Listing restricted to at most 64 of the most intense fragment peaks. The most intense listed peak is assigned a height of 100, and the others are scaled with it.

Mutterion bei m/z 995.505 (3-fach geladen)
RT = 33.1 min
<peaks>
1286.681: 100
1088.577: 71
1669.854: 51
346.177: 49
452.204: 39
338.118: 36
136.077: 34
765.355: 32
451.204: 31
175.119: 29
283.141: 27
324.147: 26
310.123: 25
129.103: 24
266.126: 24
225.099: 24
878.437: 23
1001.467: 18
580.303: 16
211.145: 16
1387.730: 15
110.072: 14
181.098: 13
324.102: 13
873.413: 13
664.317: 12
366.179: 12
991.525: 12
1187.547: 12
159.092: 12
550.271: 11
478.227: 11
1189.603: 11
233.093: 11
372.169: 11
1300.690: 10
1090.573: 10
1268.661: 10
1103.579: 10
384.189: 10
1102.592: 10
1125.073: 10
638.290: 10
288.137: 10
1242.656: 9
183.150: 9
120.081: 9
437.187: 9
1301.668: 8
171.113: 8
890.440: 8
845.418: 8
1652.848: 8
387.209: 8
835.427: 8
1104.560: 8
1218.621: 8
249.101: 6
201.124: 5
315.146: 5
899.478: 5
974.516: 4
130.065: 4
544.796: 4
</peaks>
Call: YC[Propionamide]LVWHQWKPGQTPTPLITWTSDR - 75%
Neutral mass: 2983.493 Da
Matched peaks:
110.072  immonium H
136.077  immonium Y
159.092  immonium W
175.119  y1
183.150  internal-PL-CO
211.145  internal-PL
266.126  internal-HQ
283.141  internal-PGQ
288.137  internal-C[Propionamide]L
310.123  a2
315.146  internal-QW
324.147  y5-NH3^2+
338.118  b2
384.189  internal-PGQT
387.209  internal-C[Propionamide]LV
451.204  b3
452.204  internal-WHQ
478.227  y4
544.796  y9^2+
550.271  b4
580.303  internal-HQWK
664.317  y5
765.355  y6
835.427  y15^2+
845.418  a6
873.413  b6
878.437  y7
899.478  y16^2+
991.525  y8
1001.467  b7
1088.577  y9
1125.073  y19^2+
1187.547  b8
1268.661  y11-H2O
1286.681  y11
1387.730  y12
1652.848  y15-NH3
1669.854  y15

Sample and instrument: The sample was digested using trypsin. Mass spectrometer Orbitrap Fusion Lumos, fragmentation HCD.